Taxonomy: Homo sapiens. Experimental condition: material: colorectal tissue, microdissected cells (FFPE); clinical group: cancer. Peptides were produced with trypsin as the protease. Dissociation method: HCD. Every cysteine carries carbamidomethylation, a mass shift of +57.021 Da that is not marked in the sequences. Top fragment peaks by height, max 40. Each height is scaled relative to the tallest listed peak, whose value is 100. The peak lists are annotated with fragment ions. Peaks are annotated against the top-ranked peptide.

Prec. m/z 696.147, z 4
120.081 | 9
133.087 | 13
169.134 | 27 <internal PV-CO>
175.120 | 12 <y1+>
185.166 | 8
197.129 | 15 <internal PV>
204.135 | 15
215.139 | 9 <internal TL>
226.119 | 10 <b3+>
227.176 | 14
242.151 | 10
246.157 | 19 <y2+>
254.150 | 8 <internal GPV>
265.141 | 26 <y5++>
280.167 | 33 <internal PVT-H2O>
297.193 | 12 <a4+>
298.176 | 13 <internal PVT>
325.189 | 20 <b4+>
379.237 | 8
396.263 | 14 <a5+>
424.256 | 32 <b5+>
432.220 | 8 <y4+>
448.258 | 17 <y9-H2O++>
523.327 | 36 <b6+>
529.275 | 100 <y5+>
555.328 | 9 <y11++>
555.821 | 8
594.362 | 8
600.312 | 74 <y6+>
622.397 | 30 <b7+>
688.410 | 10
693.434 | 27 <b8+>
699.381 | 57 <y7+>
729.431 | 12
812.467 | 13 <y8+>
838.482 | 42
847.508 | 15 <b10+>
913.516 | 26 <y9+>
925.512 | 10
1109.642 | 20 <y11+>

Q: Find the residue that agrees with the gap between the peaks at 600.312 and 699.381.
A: Difference 99.069, in line with valine (V) (residue mass 99.068).

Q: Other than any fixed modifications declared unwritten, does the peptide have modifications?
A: The answer is no.

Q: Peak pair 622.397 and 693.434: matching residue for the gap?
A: gap=71.037; residue=alanine (A); residue mass=71.037

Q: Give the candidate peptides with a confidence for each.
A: {"AGPVVVVAPGPPVTTATSAPVTLVAPGEAR": "confident"}

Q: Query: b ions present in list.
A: b3, b4, b5, b6, b7, b8 and b10.

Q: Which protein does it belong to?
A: TBC1 domain family member 10B (TBC1D10B, Q4KMP7), residues 30 to 59.

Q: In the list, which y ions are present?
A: y1, y2, y4, y5, y6, y7, y8, y9 and y11.